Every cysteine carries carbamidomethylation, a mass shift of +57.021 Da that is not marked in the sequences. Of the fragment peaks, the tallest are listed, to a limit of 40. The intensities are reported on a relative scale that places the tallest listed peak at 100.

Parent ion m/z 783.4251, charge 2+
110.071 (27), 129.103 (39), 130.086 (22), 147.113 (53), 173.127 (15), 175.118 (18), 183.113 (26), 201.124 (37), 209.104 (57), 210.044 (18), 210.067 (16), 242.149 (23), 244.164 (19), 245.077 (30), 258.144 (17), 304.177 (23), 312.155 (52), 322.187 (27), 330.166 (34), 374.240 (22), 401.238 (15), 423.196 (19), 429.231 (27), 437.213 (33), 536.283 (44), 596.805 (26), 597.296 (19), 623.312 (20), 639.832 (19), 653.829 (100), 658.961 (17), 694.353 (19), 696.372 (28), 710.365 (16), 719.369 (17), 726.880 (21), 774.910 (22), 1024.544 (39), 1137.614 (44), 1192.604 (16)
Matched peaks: y1 = 147.113, y3 = 374.240, y9 = 1137.614, y12^2 = 726.880, b2 = 201.124, b3 = 330.166, b4 = 429.231, b10 = 1192.604, b10^2 = 596.805, b11^2 = 653.829, b12^2 = 710.365, y1-H2O = 129.103, y1-NH3 = 130.086, y5-NH3 = 623.312, b2-H2O = 183.113, b3-H2O = 312.155, a2 = 173.127, a4 = 401.238, parent-NH3^2 = 774.910, Imm-H = 110.071
Peptide call: LSEVINNRHENIK
Est. probability: 99%
PTMs: none; Elemental formula: C66H112N22O22; Monoisotopic mass: 1564.8322 Da; Mass error: +2.2 ppm; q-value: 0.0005; Precursor neutral mass: 1564.836 Da; Residues whose order the peaks leave open: I5-E10

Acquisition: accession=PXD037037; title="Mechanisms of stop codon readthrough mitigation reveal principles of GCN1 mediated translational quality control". Species in the dataset: Caenorhabditis elegans and Homo sapiens. Protease: trypsin. Precursors were fragmented using HCD; instrument: Q Exactive HF.